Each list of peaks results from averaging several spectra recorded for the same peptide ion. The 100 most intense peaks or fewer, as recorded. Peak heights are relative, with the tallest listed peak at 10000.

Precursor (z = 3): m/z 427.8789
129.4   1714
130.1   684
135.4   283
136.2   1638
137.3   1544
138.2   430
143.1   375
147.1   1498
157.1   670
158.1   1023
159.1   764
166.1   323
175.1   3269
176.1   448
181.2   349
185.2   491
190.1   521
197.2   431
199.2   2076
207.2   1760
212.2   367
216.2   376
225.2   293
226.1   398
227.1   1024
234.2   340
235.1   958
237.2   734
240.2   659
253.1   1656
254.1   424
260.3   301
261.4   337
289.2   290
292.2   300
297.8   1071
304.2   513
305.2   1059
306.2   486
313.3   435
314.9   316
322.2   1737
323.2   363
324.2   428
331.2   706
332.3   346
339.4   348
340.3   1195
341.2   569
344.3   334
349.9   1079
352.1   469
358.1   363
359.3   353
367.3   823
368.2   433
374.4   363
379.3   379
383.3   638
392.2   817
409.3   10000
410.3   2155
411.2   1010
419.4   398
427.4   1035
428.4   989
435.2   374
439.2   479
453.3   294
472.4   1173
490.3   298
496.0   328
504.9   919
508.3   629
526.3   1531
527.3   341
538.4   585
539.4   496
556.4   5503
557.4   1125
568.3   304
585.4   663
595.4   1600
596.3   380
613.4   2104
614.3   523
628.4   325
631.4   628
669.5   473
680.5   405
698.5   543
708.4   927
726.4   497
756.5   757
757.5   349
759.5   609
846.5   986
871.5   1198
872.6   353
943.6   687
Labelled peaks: 322.2 (y(2)+ +FR), 409.3 (y(3)+ +S), 556.4 (y(4)+ +F), 669.5 (y(5)+ +L), 756.5 (y(6)+ +S), 871.5 (y(7)+ +D), 504.9 (y(8)++ +H), 526.3 (b(5)+), 613.4 (b(6)+ +S), 726.4 (b(7)+ +L), 304.2 (y(2)-H2O+), 305.2 (y(2)-NH3+), 595.4 (b(6)-H2O+), 708.4 (b(7)-H2O+), 147.1 (a(2)+), 158.1 (y(1)-NH3+ or b(2)-NH3+), 175.1 (b(2)+ or y(1)+), 410.3 (y(3)+ iso1), 527.3 (b(5)+ iso1), 557.4 (y(4)+ iso1), 596.3 (b(6)-H2O+ iso1), 614.3 (b(6)+ iso1), 757.5 (y(6)+ iso1), 872.6 (y(7)+ iso1)
Top hit: SSVHDSLFSFR [0.99]
Formula: C57H84N16O18
Theoretical neutral mass: 1280.6149 Da
Cleavages seen: 7 of 10
Order not fixed by the main ion series: S1-V3, F10-R11

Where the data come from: Sample from Zea mays. Fragmentation | HCD. Fragments were measured at unit resolution, so match them within 0.5 m/z.